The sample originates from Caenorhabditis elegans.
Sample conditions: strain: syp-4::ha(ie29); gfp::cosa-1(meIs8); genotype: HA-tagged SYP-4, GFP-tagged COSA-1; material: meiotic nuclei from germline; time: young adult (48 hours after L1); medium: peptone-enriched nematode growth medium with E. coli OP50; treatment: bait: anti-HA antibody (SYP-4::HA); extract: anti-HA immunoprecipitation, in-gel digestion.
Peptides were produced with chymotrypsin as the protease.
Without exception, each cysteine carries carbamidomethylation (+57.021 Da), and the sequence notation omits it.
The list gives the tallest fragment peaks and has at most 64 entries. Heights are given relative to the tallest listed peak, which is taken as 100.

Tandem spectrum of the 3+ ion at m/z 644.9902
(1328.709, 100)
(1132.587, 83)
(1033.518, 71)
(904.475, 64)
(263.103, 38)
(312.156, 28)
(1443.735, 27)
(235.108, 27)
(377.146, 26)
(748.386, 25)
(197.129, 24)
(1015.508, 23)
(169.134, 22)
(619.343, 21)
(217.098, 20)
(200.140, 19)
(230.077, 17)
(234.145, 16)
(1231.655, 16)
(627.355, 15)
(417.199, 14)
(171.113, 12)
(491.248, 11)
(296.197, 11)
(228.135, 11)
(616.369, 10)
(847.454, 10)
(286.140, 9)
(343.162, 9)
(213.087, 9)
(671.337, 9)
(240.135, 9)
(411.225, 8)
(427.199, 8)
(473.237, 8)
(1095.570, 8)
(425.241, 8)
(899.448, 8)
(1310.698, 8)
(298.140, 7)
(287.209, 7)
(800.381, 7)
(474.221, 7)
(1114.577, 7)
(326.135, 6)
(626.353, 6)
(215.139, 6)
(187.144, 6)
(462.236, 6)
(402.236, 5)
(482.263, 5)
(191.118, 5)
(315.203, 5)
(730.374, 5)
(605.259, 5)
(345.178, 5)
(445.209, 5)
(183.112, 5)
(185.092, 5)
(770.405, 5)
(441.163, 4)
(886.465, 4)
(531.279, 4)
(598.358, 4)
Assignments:
| m/z | ion |
|---|---|
| 169.134 | int. PV-CO |
| 185.092 | int. DP-CO |
| 197.129 | int. PV |
| 200.140 | int. NI-CO |
| 213.087 | int. DP |
| 228.135 | int. NI |
| 230.077 | int. DN |
| 234.145 | y2 |
| 235.108 | a2 |
| 263.103 | b2 |
| 286.140 | int. VEG |
| 296.197 | int. PVV |
| 312.156 | int. DPV |
| 343.162 | int. DNI |
| 345.178 | y3-H2O |
| 377.146 | b3 |
| 411.225 | int. DPVV |
| 425.241 | int. IDPV |
| 473.237 | y4-H2O |
| 474.221 | y4-NH3 |
| 482.263 | int. PVVEG |
| 491.248 | y4 |
| 605.259 | b5 |
| 619.343 | y5 |
| 730.374 | y6-H2O |
| 748.386 | y6 |
| 770.405 | y14-NH3^2 |
| 847.454 | y7 |
| 886.465 | y8-H2O |
| 904.475 | y8 |
| 1015.508 | y9-H2O |
| 1033.518 | y9 |
| 1114.577 | y10-H2O |
| 1132.587 | y10 |
| 1231.655 | y11 |
| 1310.698 | y12-H2O |
| 1328.709 | y12 |
| 1443.735 | y13 |
What it could be:
1. FDNIDPVVEGVEKQESK, 99%
Elemental formula: C84H133N21O31
Theoretical neutral mass: 1931.9476 Da
Error: +0.6 ppm
Explained intensity: 80%
Bond coverage: 13 of 16
Measured neutral mass: 1931.949 Da
Order not shown by the fragments: F1-D2, Q14-E15, S16-K17